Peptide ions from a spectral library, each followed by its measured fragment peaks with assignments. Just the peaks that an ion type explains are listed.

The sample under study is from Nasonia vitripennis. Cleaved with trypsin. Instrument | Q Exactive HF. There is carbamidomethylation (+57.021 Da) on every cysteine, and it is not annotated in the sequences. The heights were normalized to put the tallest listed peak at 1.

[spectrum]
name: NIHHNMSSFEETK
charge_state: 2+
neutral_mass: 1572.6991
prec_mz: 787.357
mz | INTENSITY | Annotation
--- | --- | ---
110.071 | 0.38 | imm. H
129.102 | 1.00 | y_1-H2O+
130.085 | 0.09 | y_1-NH3+
147.112 | 0.18 | y_1+
200.138 | 0.17 | a_2+
248.160 | 0.34 | y_2+
275.123 | 0.13 | internal HH
347.182 | 0.36 | b_3-H2O+
359.188 | 0.11 | y_3-H2O+
365.192 | 0.40 | b_3+
377.198 | 0.10 | y_3+
474.251 | 0.05 | a_4+
502.246 | 0.14 | b_4+
506.244 | 0.08 | y_4+
599.261 | 0.05 | b_10++
605.258 | 0.18 | y_10++
616.289 | 0.05 | b_5+
663.775 | 0.08 | b_11++
665.275 | 0.04 | y_11-NH3++
673.791 | 0.53 | y_11++
778.348 | 0.12 | precursor-H2O++
778.847 | 0.27 | precursor-NH3++
827.368 | 0.12 | y_7+
958.407 | 0.12 | y_8+
1050.461 | 0.10 | b_9-H2O+
1072.465 | 0.37 | y_9+
1197.499 | 0.09 | b_10+
1209.514 | 0.49 | y_10+
1326.533 | 0.13 | b_11+
1346.555 | 0.10 | y_11+
Estimated confidence: 0.99

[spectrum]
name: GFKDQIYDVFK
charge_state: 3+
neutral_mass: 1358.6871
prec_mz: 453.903
mz | INTENSITY | Annotation
--- | --- | ---
120.081 | 0.73 | imm. F
129.102 | 0.59 | y_1-H2O+
130.086 | 0.13 | y_1-NH3+
136.075 | 1.00 | imm. Y
147.112 | 0.39 | y_1+
177.102 | 0.46 | a_2+
187.107 | 0.04 | internal DV-CO
197.127 | 0.03 | y_3++
205.097 | 0.11 | b_2+
215.103 | 0.04 | internal DV
244.093 | 0.08 | internal DQ
244.128 | 0.09 | internal KD
251.102 | 0.02 | internal YD-CO
276.170 | 0.11 | y_2-H2O+
279.098 | 0.21 | internal YD
294.181 | 0.72 | y_2+
333.191 | 0.02 | b_3+
336.170 | 0.02 | y_5++
357.178 | 0.02 | internal DQI
372.187 | 0.08 | internal KDQ
378.165 | 0.20 | internal YDV
393.249 | 0.25 | y_3+
430.207 | 0.03 | b_4-H2O+
448.219 | 0.14 | b_4+
485.271 | 0.06 | internal KDQI
508.276 | 0.55 | y_4+
558.262 | 0.12 | b_5-H2O+
559.250 | 0.11 | b_5-NH3+
569.794 | 0.02 | y_9-NH3++
576.275 | 0.51 | b_5+
578.306 | 0.13 | y_9++
661.363 | 0.03 | a_6+
671.339 | 0.84 | y_5+
689.356 | 0.19 | b_6+
784.424 | 0.06 | y_6+
1027.508 | 0.04 | y_8+
Estimated confidence: 0.99